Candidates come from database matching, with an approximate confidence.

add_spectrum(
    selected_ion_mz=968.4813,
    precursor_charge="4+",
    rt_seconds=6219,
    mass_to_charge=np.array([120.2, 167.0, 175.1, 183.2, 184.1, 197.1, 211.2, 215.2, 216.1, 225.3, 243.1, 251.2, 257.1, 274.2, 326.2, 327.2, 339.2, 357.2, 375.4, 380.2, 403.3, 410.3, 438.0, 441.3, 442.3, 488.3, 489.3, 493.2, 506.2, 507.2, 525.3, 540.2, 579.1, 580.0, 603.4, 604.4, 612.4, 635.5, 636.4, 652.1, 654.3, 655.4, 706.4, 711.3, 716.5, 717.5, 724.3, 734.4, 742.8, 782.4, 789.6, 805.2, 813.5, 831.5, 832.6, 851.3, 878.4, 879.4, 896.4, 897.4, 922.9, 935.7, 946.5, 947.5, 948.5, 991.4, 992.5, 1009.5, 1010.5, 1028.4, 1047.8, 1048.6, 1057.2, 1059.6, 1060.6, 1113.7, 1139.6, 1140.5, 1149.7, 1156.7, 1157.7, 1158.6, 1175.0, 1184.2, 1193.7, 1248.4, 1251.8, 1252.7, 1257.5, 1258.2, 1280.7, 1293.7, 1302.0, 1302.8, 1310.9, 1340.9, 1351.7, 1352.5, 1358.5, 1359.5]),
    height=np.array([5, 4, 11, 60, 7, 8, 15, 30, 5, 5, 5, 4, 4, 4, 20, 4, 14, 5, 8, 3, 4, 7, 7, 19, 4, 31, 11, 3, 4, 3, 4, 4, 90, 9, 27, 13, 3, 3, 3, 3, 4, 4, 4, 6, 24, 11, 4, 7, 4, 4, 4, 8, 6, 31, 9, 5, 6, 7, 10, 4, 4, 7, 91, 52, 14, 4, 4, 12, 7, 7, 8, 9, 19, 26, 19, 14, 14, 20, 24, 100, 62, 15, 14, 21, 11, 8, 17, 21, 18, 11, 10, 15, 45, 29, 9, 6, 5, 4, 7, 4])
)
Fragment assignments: 1156.7 -> y10+, 946.5 -> y8+, 579.1 -> y10++, 1157.7 -> y10+ iso1, 947.5 -> y8+ iso1, 1302.0 -> b25++, 831.5 -> y7+, 488.3 -> y4+, 215.2 -> a2+, 603.4 -> y5+, 1059.6 -> y9+, 716.5 -> y6+, 1252.7 -> y11-NH3+, 1057.2 -> b20++, 1060.6 -> y9+ iso1, 1251.8 -> y11-H2O+ or b11+, 1139.6 -> y10-NH3+, 1113.7 -> b21++, 339.2 -> b3-H2O+, 604.4 -> y5+ iso1, 1009.5 -> b9+, 489.3 -> y4+ iso1, 717.5 -> y6+ iso1, 175.1 -> y1+, 896.4 -> b8+, 832.6 -> y7+ iso1, 1310.9 -> y25++, 375.4 -> y3+, 1010.5 -> b9+ iso1, 410.3 -> b4-H2O+, 813.5 -> y7-H2O+, 878.4 -> b8-H2O+, 1340.9 -> y12+, 357.2 -> b3+, 120.2 -> imm. F, 897.4 -> b8+ iso1, 525.3 -> b5-H2O+, 274.2 -> y2+, 635.5 -> y11++
Top hit: ELNADSEHIEIGPSPAEADHIASFALPIDDLDLTVR (confidence 0.99)
Mass error: +0.0 ppm
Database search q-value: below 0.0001
Protein match: DNA-directed RNA polymerase subunit alpha (rpoA, A0QSL8)
Position in protein: 224-259
Neutral mass: 3869.896 Da
Stretches of unproven order: E1-N3, A4-H8, E10-I11, G12-H20, A22-F24

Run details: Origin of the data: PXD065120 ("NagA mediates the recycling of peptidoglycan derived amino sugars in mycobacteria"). Organism(s): Mycolicibacterium smegmatis. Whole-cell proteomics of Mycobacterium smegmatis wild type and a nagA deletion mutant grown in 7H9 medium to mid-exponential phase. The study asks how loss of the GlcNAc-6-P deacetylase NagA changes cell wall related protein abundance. Experimental condition: material: whole cells; medium: Middlebrook 7H9; time: mid-exponential phase (OD600 0.8); genotype: wild type. Peptides were generated by digestion with trypsin. Spectra from Orbitrap Fusion. Fragment tolerance: 0.5 m/z.